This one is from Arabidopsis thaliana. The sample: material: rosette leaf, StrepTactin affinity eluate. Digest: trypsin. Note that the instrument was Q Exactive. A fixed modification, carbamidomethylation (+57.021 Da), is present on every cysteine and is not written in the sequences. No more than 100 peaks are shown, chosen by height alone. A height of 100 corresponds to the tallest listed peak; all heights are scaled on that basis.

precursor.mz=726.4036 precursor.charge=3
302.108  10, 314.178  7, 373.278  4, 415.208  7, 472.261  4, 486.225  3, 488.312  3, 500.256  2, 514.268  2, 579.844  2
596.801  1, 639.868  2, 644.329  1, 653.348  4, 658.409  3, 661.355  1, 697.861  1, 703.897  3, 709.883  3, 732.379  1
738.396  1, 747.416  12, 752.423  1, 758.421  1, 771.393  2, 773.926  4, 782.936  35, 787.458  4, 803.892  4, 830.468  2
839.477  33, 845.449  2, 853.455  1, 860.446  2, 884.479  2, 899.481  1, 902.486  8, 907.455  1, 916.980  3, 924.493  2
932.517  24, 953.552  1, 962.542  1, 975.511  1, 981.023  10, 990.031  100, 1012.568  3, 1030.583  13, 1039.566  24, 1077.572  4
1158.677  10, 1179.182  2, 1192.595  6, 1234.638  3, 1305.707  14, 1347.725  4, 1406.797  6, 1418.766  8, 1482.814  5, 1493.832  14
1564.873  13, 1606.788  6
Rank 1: VVDWLASTFKKDEGIDLLK 99%
Modifications: none; Formula: C101H161N23O30; Precursor error: +5.0 ppm; Matched intensity: 75%; Cleavages seen: 14 of 18; Residues the ladder does not order: T8-F9, G14-I15, L17-K19
Peak annotations:
  373.28 y3
  472.26 a4
  488.31 y4
  500.26 b4
  514.27 int. VDWL
  579.84 y10^2+
  658.41 y6
  703.90 y12^2+
  747.42 y13^2+
  773.93 y14-18^2+
  782.94 y14^2+
  787.46 y7
  830.47 y15-18^2+
  839.48 y15^2+
  845.45 b15^2+
  884.48 y8-18
  902.49 y8
  932.52 y16^2+
  981.02 y17-18^2+
  990.03 y17^2+
  1012.57 y9-18
  1030.58 y9
  1039.57 y18^2+
  1158.68 y10
  1406.80 y12
  1493.83 y13
  1564.87 y14